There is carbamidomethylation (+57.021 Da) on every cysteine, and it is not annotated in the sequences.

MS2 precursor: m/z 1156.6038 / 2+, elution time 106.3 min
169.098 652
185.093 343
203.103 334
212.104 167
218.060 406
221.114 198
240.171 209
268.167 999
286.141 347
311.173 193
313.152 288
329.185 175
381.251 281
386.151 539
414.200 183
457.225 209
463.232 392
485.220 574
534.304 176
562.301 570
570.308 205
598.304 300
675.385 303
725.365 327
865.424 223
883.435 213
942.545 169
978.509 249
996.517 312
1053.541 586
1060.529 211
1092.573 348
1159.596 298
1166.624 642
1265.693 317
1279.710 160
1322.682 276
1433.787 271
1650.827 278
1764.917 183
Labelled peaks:
y2	221.114
b2	218.060
b4	386.151
b5	485.220
b6	598.304
b10	1060.529
b11	1159.596
b16	1650.827
y2-H2O	203.103
a5	457.225
a6	570.308
internal PAV	268.167
internal GTLG	329.185
internal PAVL	381.251
internal PIDH	463.232
internal PIDHV	562.301
internal PIDHVY	725.365
Possible peptides:
#1 GCPAVLPIDHVYGTLGIVGATTT, 90%
Mods: only the fixed ones; Elemental formula: C103H166N26O32S; Calculated mass: 2311.1882 Da; Precursor mass error: +2.1 ppm; Intensity explained: 48%; Bond coverage: 8 of 22; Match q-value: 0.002; Source protein: Periostin (POSTN, Q15063); Protein's organism: Homo sapiens; Measured neutral mass: 2311.193 Da; Cleavage: one end was not made by the enzyme

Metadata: Species of origin: Homo sapiens. Sample details: material: decellularized lung tissue. enzyme=trypsin. Precursors were fragmented using HCD; instrument: Orbitrap Fusion Lumos.